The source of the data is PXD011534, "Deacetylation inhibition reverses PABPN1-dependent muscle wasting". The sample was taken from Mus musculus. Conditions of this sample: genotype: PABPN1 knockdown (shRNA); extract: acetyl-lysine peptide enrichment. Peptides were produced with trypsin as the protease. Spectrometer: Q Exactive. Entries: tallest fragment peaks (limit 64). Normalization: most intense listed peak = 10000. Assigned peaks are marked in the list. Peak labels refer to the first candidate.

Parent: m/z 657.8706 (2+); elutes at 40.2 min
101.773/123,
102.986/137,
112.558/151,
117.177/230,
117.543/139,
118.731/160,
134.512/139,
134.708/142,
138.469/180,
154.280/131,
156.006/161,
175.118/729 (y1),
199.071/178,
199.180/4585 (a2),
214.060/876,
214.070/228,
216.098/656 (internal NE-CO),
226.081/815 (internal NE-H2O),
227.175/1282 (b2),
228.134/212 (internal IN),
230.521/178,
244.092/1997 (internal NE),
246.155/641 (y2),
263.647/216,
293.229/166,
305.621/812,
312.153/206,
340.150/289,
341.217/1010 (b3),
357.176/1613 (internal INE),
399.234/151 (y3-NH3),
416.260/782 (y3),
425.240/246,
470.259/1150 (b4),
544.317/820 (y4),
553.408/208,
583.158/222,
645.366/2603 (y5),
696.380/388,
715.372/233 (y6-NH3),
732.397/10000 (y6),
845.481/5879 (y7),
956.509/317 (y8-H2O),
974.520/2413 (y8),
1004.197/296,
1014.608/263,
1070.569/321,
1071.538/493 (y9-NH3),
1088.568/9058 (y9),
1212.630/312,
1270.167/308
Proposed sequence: LINELSTQK[Acetyl]AR - 0.99
Precursor mass error: -2.8 ppm; Intensity explained: 86%; Bond coverage: 9 of 10; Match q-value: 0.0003; Measured neutral mass: 1313.727 Da